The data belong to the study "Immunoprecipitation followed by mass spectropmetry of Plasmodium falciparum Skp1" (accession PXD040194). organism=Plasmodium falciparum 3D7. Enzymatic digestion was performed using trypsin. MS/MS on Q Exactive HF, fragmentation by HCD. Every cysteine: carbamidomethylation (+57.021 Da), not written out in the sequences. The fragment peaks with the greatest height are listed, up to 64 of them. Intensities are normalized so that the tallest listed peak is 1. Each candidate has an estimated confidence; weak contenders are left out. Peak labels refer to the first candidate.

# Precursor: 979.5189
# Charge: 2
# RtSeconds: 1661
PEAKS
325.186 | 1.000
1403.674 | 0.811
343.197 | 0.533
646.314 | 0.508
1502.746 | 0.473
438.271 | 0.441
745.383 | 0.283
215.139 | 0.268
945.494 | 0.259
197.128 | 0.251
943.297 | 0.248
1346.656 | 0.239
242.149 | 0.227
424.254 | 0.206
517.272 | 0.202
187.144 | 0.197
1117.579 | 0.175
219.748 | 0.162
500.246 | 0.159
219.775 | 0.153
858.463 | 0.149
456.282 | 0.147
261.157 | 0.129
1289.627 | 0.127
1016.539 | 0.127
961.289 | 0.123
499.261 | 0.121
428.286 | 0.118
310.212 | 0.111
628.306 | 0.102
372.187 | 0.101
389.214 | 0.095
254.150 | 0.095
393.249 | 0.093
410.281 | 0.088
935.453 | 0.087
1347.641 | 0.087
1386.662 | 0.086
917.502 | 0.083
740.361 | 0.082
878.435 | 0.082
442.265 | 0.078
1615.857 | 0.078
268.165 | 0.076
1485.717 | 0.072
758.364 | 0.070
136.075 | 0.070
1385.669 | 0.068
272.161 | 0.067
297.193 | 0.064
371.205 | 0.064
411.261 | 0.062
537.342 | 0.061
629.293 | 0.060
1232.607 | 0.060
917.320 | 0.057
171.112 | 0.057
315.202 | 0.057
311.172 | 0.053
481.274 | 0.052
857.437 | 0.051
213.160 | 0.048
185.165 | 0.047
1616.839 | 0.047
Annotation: b(4)-H2O (325.186), y(14) (1403.674), b(4) (343.197), y(5) (646.314), y(15) (1502.746), b(5)-H2O (438.271), y(6) (745.383), internal IT (215.139), y(8) (945.494), internal IT-H2O (197.128), y(13) (1346.656), b(3) (242.149), y(4) (517.272), internal IT-CO (187.144), y(10) (1117.579), y(4)-NH3 (500.246), y(7) (858.463), b(5) (456.282), y(2) (261.157), y(12) (1289.627), y(9) (1016.539), y(4)-H2O (499.261), a(5) (428.286), y(5)-H2O (628.306), y(3)-NH3 (372.187), y(3) (389.214), internal ASL-H2O (254.150), y(14)-NH3 (1386.662), y(15)-NH3 (1485.717), y(14)-H2O (1385.669), internal ASL (272.161), y(3)-H2O (371.205), b(6)-H2O (537.342), y(5)-NH3 (629.293), y(11) (1232.607), a(4) (315.202), internal IV (213.160), internal IV-CO (185.165)
Suggested sequence: GAITIVGGGDTASLVEQQNK (confidence 0.99)
Mods: none | Mass error: +5.9 ppm | Matched intensity: 77%